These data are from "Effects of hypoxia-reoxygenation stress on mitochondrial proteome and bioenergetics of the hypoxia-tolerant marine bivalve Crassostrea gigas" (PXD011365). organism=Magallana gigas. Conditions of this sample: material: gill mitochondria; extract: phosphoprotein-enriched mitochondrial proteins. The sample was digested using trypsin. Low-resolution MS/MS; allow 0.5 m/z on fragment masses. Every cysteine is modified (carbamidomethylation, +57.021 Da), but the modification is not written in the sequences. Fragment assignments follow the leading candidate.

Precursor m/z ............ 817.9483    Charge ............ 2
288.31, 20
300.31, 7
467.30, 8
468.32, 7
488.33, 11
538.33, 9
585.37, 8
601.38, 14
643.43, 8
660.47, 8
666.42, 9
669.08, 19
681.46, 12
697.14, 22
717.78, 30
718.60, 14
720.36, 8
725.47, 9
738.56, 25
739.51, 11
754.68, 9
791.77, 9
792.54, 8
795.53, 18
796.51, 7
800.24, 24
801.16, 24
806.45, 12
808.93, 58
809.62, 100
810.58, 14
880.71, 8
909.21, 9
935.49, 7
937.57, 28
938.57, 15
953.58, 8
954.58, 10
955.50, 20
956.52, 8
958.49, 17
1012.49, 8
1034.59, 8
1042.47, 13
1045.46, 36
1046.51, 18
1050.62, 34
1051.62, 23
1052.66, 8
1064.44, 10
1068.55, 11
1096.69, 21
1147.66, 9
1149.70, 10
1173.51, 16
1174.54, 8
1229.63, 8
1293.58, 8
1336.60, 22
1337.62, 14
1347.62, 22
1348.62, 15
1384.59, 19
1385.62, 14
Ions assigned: 288.31 (y(2)) | 488.33 (y(4)) | 585.37 (b(5)) | 601.38 (y(5)) | 681.46 (b(6)-NH3) | 697.14 (y(12)++) | 720.36 (y(6)-H2O) | 738.56 (y(6)) | 739.51 (y(6) M+1) | 808.93 (precursor-H2O++) | 809.62 (y(7)) | 810.58 (y(7) M+1) | 880.71 (b(8)-NH3) | 937.57 (y(8)) | 938.57 (y(8) M+1) | 1034.59 (b(9)) | 1050.62 (y(9)) | 1051.62 (y(9) M+1) | 1147.66 (b(10)) | 1149.70 (y(10)) | 1347.62 (b(12)) | 1348.62 (b(12) M+1)
Likeliest peptide: EINEVLQAHLAEIR
Posterior probability: 99%
Also possible: none close
Mods: none; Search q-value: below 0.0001; Precursor neutral mass: 1633.882 Da; Order not shown by the fragments: E1-I2, N3-E4, A11-E12, I13-R14